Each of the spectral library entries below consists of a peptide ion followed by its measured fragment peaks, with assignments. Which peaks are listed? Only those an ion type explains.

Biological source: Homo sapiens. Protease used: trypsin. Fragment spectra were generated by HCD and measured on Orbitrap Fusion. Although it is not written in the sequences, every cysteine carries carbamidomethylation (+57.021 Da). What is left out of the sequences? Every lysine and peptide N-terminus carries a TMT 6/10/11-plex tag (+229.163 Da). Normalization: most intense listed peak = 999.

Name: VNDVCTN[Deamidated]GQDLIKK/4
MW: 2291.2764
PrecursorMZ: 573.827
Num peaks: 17
133.04 156 immonium C(cam)
230.17 297 cleaved tag
376.28 451 y1
423.81 153 y3 2+
443.28 115 b2
480.35 201 y4 2+
537.87 315 y5 2+
558.31 999 b3
601.90 114 y6 2+
630.41 320 y7 2+
657.38 497 b4
679.41 94 y8-NH3 2+
687.92 463 y8 2+
729.44 88 y9-H2O 2+
738.45 521 y9 2+
817.41 149 b5
901.43 145 b6-NH3
Confidence in the match: almost certain

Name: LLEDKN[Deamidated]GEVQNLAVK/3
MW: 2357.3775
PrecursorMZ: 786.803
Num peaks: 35
230.17 301 cleaved tag
315.26 52 a1
343.25 109 b1
376.28 260 y1
456.34 43 b2
473.29 29 internal-DK
475.34 139 y2
529.34 62 b5 2+
546.38 227 y3
585.38 63 b3
586.85 999 b6 2+
615.36 21 b7 2+
659.47 88 y4
679.88 135 b8 2+
700.41 224 b4
715.42 43 internal-LEDK
729.42 87 b9 2+
773.51 110 y5
780.80 90 precursor-H2O 3+
781.13 234 precursor-NH3 3+
793.45 127 b10 2+
830.00 184 y11 2+
850.47 184 b11 2+
887.51 43 y12 2+
901.57 87 y6
907.01 131 b12 2+
942.53 120 b13 2+
952.03 43 y13 2+
992.06 50 b14 2+
1000.64 41 y7
1008.58 75 y14 2+
1169.68 29 y9-NH3
1172.70 47 b6
1186.70 407 y9
1301.73 47 y10
Confidence in the match: almost certain

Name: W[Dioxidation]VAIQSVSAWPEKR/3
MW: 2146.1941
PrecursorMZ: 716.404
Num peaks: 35
159.09 300 immonium W
175.12 297 y1
230.17 999 cleaved tag
266.69 237 y2 2+
379.74 185 y4 2+
448.24 709 b1
532.38 134 y2
547.31 299 b2
551.82 126 y7 2+
601.35 110 y8 2+
618.35 533 b3
644.86 114 y9 2+
708.90 167 y10 2+
709.40 188 y10 2+ isotope
710.40 271 precursor-H2O 3+
731.43 418 b4
741.45 420 y4-NH3
758.47 500 y4
765.44 132 y11 2+
765.94 160 y11 2+ isotope
800.95 348 y12 2+
850.49 641 y13 2+
859.49 238 b5
944.56 238 y5
946.52 217 b6
987.04 221 b13 2+
1015.59 128 y6
1027.58 98 b7-H2O
1102.62 413 y7
1132.62 96 b8
1185.65 118 b9-H2O
1186.64 98 b9-NH3
1201.69 99 y8
1288.72 209 y9
1416.78 167 y10
Confidence in the match: highly likely